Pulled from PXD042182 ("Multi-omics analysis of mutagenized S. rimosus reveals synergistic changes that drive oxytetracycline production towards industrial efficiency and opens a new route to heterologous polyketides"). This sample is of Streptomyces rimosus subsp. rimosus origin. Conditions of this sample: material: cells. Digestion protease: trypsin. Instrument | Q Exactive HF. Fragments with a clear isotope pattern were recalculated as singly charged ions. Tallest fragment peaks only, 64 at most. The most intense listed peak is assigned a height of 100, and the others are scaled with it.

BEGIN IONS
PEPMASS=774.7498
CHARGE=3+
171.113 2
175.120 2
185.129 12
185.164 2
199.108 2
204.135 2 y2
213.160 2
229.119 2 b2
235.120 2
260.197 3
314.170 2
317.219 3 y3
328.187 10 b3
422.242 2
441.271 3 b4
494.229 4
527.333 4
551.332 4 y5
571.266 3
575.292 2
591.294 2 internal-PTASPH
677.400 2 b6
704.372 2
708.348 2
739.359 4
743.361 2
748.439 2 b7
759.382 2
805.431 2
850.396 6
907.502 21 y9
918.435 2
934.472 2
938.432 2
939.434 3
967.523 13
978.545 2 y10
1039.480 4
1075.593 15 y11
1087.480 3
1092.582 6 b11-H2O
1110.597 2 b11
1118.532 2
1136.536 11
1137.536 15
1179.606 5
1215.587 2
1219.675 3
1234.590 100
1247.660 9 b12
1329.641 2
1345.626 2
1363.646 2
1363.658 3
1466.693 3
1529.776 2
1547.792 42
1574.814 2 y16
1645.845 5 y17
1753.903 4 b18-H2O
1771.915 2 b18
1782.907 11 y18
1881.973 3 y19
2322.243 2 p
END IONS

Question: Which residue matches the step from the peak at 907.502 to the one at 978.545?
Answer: Spacing 71.043 -> alanine (A), residue mass 71.037.

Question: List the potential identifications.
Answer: LDVLVHAAGSFHPAPTASPHIGK - almost certain

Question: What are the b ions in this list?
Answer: b2, b3, b4, b6, b7, b11, b12 and b18.

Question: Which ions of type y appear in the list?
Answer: y2, y3, y5, y9, y10, y11, y16, y17, y18 and y19.

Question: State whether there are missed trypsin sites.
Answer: Zero missed sites.